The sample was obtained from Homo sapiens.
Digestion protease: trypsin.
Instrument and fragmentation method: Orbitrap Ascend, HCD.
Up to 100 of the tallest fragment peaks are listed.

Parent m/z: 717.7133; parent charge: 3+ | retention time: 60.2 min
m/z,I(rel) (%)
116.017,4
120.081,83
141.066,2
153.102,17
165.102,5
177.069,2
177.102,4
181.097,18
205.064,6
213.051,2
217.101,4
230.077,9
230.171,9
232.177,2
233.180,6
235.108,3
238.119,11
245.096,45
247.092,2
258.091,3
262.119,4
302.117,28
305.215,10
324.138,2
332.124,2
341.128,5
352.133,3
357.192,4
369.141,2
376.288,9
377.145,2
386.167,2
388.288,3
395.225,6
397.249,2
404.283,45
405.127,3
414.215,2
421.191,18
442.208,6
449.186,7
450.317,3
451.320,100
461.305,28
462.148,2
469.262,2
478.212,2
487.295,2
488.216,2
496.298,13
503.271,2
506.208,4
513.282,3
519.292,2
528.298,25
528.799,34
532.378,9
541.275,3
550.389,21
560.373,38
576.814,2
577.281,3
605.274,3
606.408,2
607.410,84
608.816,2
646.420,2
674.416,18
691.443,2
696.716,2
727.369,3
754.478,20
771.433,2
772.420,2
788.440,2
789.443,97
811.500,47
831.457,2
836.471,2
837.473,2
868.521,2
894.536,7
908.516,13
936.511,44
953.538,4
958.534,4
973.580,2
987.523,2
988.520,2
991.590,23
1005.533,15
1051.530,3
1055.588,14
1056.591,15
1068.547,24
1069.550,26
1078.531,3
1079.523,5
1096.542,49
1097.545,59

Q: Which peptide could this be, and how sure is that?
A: [TMTpro]-VGVNDFC[Carbamidomethyl]PM[Oxidation]GFGVK[TMTpro]
Match confidence: firm, 99%
Runners-up: none

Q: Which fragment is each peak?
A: immonium F at 120.081 | int. M[Oxidation]G-CO at 177.069 | int. M[Oxidation]G at 205.064 | int. PM[Oxidation]-CO at 217.101 | int. ND at 230.077 | int. PM[Oxidation] at 245.096 | int. C[Carbamidomethyl]P at 258.091 | int. GFG at 262.119 | int. PM[Oxidation]G at 302.117 | intact tag at 305.215 | int. M[Oxidation]GF at 352.133 | a1 at 376.288 | int. NDF at 377.145 | int. GVND at 386.167 | b1 at 404.283 | int. C[Carbamidomethyl]PM[Oxidation] at 405.127 | int. PM[Oxidation]GF at 449.186 | y1 at 451.320 | b2 at 461.305 | int. C[Carbamidomethyl]PM[Oxidation]G at 462.148 | y7-CH4SO++ at 496.298 | int. PM[Oxidation]GFG at 506.208 | y7++ at 528.298 | a3 at 532.378 | y2 at 550.389 | b3 at 560.373 | int. PM[Oxidation]GFGV at 605.274 | y3 at 607.410 | a4 at 646.420 | b4 at 674.416 | y4 at 754.478 | b5-H2O at 771.433 | b5-NH3 at 772.420 | b5 at 789.443 | y5 at 811.500 | y6-CH4SO at 894.536 | a6 at 908.516 | b6 at 936.511 | y6 at 958.534 | y7-CH4SO at 991.590 | y7 at 1055.588 | y7 iso1 at 1056.591 | a7 at 1068.547 | a7 iso1 at 1069.550 | b7-H2O at 1078.531 | b7-NH3 at 1079.523 | b7 at 1096.542 | b7 iso1 at 1097.545

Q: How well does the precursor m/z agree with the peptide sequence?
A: Calculated m/z 717.7123 implies an error of +1.4 ppm.

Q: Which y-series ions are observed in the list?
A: y1, y2, y3, y4, y5, y6 and y7.